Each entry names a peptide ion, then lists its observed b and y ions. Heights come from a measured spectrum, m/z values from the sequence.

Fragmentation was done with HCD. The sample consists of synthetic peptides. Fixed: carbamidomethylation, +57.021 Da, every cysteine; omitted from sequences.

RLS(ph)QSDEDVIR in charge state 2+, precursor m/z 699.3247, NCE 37
175.119 90 y1
270.192 31 b2
288.203 11 y2
387.271 100 y3
502.298 18 y4
631.341 53 y5
746.368 7 y6
767.308 3 b6
833.400 19 y7
961.458 18 y8
1011.378 11 b8
1110.446 4 b9

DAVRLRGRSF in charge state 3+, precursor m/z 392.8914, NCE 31
187.071 100 b2
356.217 33 b6++
368.217 67 y6++
466.241 67 y4

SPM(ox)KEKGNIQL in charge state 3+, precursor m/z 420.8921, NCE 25
132.102 37 y1
185.092 5 b2
260.160 2 y2
444.716 47 b8++
501.258 100 b9++
565.287 28 b10++
589.265 2 b5
717.360 1 b6
888.424 2 b8

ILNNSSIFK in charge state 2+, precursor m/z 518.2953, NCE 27
147.113 4 y1
227.175 27 b2
294.181 6 y2
341.218 2 b3
405.211 1 y7++
407.265 2 y3
461.753 7 y8++
494.297 3 y4
581.329 5 y5
695.372 12 y6
809.415 100 y7
922.499 29 y8

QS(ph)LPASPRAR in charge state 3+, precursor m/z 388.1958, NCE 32
175.119 7 y1
246.156 1 y2
250.159 4 y4++
293.675 7 y5++
329.193 27 y6++
377.720 100 y7++
434.262 7 y8++
499.310 2 y4
586.342 3 y5
657.379 3 y6
754.432 2 y7

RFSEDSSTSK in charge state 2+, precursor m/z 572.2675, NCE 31
147.113 55 y1
234.145 71 y2
335.193 28 y3
509.257 52 y5
520.251 13 b4
635.278 100 b5
722.310 25 b6
809.342 47 b7
910.390 68 b8
987.427 28 y9
997.422 62 b9

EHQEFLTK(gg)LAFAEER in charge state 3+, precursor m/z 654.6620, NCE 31
175.119 7 y1
267.109 20 b2
304.162 14 y2
326.158 1 y5++
395.167 10 b3
433.204 8 y3
504.241 29 y4
524.210 10 b4
539.288 9 y8++
564.278 6 b8++
589.812 11 y9++
620.820 3 b9++
646.354 2 y10++
651.310 71 y5
656.338 3 b10++
671.278 18 b5
719.888 1 y11++
722.347 100 y6
784.362 22 b6
835.431 51 y7
848.439 2 y13++
885.410 12 b7
1077.569 6 y8
1127.548 2 b8
1178.616 4 y9